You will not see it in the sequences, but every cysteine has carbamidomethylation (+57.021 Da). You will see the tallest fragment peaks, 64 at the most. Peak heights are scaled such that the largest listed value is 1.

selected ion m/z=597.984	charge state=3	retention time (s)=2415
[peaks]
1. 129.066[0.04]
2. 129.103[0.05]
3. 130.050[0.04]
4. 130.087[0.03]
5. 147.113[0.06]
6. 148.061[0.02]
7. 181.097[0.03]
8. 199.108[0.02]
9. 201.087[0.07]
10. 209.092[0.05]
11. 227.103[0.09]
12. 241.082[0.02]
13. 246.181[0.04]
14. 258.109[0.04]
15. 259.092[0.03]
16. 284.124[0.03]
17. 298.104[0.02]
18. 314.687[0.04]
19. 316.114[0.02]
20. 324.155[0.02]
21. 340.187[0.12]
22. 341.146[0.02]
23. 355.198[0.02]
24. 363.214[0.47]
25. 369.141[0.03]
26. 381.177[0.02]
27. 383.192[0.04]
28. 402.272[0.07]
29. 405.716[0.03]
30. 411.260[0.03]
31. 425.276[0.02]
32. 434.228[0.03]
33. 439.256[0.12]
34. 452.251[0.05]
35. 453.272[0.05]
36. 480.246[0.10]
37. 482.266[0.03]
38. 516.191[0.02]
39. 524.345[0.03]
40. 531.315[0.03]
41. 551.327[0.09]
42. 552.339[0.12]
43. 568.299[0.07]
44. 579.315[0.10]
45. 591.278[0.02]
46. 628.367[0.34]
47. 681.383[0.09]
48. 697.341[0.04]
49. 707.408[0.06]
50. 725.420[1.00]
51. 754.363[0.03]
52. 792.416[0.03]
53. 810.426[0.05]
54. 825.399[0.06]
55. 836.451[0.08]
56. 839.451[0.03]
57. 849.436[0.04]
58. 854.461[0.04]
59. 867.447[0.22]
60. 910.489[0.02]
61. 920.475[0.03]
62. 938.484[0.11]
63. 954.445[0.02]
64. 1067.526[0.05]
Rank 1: IPELVQ(+0.98)EGAEPPEGVVK - 0.98
Modified residues: deamidation on Q6; Formula: C80H130N18O28; Calculated monoisotopic mass: 1790.9302 Da; Backbone bonds with an ion: 13 of 16; Taxon: Homo sapiens
Annotated peaks:
- 129.066: internal GA
- 129.103: y1-H2O
- 130.087: y1-NH3
- 147.113: y1
- 199.108: internal PE-CO
- 201.087: internal AE
- 209.092: internal PE-H2O
- 227.103: internal PE
- 241.082: internal Q(+0.98)E-H2O
- 246.181: y2
- 258.109: internal EGA
- 259.092: internal Q(+0.98)E
- 284.124: internal PEG
- 298.104: internal Q(+0.98)EG-H2O
- 314.687: y6++
- 316.114: internal Q(+0.98)EG
- 324.155: internal EPP
- 340.187: b3
- 363.214: y7++
- 381.177: internal PPEG
- 383.192: internal PEGV
- 402.272: y4
- 425.276: a4
- 439.256: internal PELV
- 453.272: b4
- 480.246: internal PPEGV
- 524.345: a5
- 531.315: y5
- 552.339: b5
- 568.299: internal PELVQ(+0.98)
- 579.315: internal PPEGVV
- 628.367: y6
- 681.383: b6
- 697.341: internal PELVQ(+0.98)E
- 707.408: y7-H2O
- 725.420: y7
- 792.416: b7-H2O
- 810.426: b7
- 836.451: y8-H2O
- 839.451: a8
- 849.436: b8-H2O
- 854.461: y8
- 867.447: b8
- 910.489: a9
- 920.475: b9-H2O
- 938.484: b9
- 1067.526: b10

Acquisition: Origin (species): Homo sapiens. Cleavage enzyme: trypsin. Fragmentation was carried out by HCD.